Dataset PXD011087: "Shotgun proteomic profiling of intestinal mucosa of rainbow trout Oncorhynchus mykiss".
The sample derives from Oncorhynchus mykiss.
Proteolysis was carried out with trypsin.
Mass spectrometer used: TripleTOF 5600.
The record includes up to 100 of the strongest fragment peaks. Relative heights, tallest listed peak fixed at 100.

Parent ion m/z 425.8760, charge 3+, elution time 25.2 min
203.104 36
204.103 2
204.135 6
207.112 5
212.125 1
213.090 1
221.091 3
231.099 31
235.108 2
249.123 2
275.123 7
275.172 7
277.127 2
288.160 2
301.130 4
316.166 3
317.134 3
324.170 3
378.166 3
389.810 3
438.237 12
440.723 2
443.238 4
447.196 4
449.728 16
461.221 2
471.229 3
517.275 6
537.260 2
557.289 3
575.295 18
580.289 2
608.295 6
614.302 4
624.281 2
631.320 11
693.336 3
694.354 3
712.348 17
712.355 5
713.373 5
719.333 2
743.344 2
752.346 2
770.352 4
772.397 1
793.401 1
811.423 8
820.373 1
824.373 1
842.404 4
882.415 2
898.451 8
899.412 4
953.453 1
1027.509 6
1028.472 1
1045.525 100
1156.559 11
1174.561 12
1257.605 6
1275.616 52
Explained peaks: 204.135 is y2, 275.172 is y3, 438.237 is y4, 575.295 is y5, 712.355 is y6, 811.423 is y7, 898.451 is y8, 449.728 is y8(2+), 1045.525 is y9, 1174.561 is y10, 231.099 is b2, 378.166 is b3, 440.723 is y8-18(2+), 1027.509 is y9-18, 1156.559 is y10-18, 213.090 is b2-18, 820.373 is b7-18, 203.104 is a2, 1275.616 is precursor, 207.112 is int. FS-28, 235.108 is int. FS, 275.123 is int. HH, 301.130 is int. HY, 324.170 is int. SVH, 537.260 is int. VHHY
Interpretation: TEFSVHHYAGK, 0.99
PTMs: none
Chemical formula: C58H82N16O17
Calculated mass: 1274.6044 Da
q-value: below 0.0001
Measured neutral mass: 1274.606 Da
Residues whose order the peaks leave open: G10-K11